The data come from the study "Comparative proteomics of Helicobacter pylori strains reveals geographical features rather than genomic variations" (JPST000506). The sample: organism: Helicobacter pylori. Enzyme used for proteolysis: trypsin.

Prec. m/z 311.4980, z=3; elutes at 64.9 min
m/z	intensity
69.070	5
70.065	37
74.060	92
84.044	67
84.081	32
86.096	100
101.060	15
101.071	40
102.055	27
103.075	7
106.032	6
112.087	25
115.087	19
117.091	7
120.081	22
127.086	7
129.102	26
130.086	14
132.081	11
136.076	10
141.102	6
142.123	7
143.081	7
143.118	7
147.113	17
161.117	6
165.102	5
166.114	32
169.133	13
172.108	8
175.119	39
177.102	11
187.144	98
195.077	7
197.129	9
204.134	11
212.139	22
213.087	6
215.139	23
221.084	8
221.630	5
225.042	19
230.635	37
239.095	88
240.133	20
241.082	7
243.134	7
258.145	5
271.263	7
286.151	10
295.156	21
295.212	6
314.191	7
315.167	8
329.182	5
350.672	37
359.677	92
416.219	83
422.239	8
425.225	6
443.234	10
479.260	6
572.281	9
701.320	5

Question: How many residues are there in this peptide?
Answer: 7 amino acid residues.

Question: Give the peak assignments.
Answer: 175.119 [y_1 +R] | 166.114 [y_2(2+) +R] | 230.635 [y_3(2+) +E] | 295.156 [y_4(2+) +E] | 359.677 [y_5(2+) +E] | 416.219 [y_6(2+) +L] | 215.139 [b_2 +TL] | 314.191 [y_2-17] | 443.234 [y_3-17] | 221.630 [y_3-18(2+)] | 572.281 [y_4-17] | 286.151 [y_4-18(2+)] | 701.320 [y_5-17] | 350.672 [y_5-18(2+)] | 197.129 [b_2-18] | 74.060 [a_1] | 187.144 [a_2] | 243.134 [int LE] | 84.044 [imm(E-18)] | 86.096 [imm(L/I)] | 102.055 [imm(E)] | 112.087 [imm(R-17)]

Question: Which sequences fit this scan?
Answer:
- TLEEERR | confident, 99%

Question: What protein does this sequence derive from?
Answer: Protein translocase subunit SecD (secD, O26074, Helicobacter pylori), residues 178 to 184.

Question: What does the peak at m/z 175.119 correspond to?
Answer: m/z 175.119 corresponds to y_1, i.e. the last residue (R), charge 1+.

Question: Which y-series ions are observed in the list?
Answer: y1, y2, y3, y4, y5 and y6.

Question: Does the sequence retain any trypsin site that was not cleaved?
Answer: 1 skipped, after R6.